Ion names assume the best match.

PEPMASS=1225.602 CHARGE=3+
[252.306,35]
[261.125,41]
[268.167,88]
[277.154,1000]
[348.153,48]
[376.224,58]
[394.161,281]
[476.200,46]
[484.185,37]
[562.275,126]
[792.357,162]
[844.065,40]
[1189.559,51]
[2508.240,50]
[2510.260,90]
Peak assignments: 277.15 b2, 394.16 y3, 792.36 y7, 268.17 internal PIG, 376.22 b3, 348.15 internal PSY, 261.13 internal IM[+15.9949]
Proposed peptide: IYVPSYFFNNLSVVDGKHDNIM[+15.9949]TVIPIGMYPD
Est. probability: 0.60

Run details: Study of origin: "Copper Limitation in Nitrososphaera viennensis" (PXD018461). The sample under study is from Nitrososphaera viennensis EN76. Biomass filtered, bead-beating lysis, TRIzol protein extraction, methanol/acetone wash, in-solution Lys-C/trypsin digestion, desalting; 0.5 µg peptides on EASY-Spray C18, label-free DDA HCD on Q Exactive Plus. Enzyme: trypsin. Source instrument: Q Exactive Plus. Fragment peaks have been charge-reduced to 1+ wherever their charge could be determined.